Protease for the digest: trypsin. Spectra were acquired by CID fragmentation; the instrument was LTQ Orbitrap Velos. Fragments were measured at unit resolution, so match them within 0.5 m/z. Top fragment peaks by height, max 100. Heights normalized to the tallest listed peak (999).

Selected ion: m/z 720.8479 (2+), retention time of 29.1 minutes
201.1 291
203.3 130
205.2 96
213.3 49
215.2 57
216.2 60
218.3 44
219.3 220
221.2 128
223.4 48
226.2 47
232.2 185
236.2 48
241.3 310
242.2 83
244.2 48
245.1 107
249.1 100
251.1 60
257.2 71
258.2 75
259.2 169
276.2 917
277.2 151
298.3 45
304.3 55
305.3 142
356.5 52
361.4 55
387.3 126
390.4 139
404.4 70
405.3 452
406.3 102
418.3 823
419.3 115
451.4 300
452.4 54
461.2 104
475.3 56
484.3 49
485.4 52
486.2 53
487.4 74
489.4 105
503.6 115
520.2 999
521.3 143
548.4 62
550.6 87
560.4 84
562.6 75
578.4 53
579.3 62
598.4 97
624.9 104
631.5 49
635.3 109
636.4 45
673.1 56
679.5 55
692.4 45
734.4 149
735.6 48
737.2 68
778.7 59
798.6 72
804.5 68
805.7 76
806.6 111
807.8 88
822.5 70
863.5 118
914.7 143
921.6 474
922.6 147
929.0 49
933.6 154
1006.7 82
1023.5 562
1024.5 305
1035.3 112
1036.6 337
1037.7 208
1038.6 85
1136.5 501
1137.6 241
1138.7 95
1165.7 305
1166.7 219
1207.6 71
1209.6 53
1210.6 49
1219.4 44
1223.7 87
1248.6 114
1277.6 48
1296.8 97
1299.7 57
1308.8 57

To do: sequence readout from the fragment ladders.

Precursor: m/z 720.8479; charge: 2+; neutral mass: 1439.681 Da.

y series, C-terminal residue first, counted from water plus a proton (19.018):
y2 276.2: +257.2 = a gap consistent with A + W, or C(+57.02) + P, or E + Q, or R + T
y3 405.3: +129.1 = E
y4 520.2: +114.9 = D
y5 635.3: +115.1 = D
y6 734.4: +99.1 = V
y7 863.5: +129.1 = E
y8 1023.5: +160.0 = C(+57.02)
Remaining mass between the last y ion and MH+: 417.2 = L/I with the terminal +304.21

b ions, from the N-terminus, starting at a proton (1.007):
b1 418.3: +417.3 = L/I with the terminal +304.21
b2 578.4: +160.1 = C(+57.02)
b4 806.6: +228.2 = a gap consistent with D + L/I, or E + V, or M + P, or N + N
b5 921.6: +115.0 = D
b6 1036.6: +115.0 = D
b7 1165.7: +129.1 = E
Difference between MH+ less water and the last b ion: 257.0 = a gap consistent with A + W, or C(+57.02) + P, or E + Q, or R + T

Result: [iTRAQ8plex]-LC[Carbamidomethyl]EVDDE{257.2}, incomplete where a mass is shown. Any L could be I.

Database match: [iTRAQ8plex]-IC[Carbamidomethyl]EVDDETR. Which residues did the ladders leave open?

257.2 Da is TR, whose residues add up to 257.149.
Peptide mass: 1439.687 Da (calculated).

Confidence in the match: high
Ions assigned:
258.2  y2-H2O
259.2  y2-NH3
276.2  y2
387.3  y3-H2O
390.4  a1
405.3  y3
406.3  y3 13C
418.3  b1
419.3  b1 13C
520.2  y4
521.3  y4 13C
550.6  a2
560.4  b2-H2O
578.4  b2
635.3  y5
636.4  y5 13C
679.5  a3
734.4  y6
735.6  y6 13C
806.6  b4
863.5  y7
921.6  b5
922.6  b5 13C
1023.5  y8
1024.5  y8 13C
1036.6  b6
1037.7  b6 13C
1165.7  b7
1166.7  b7 13C
1248.6  b8-H2O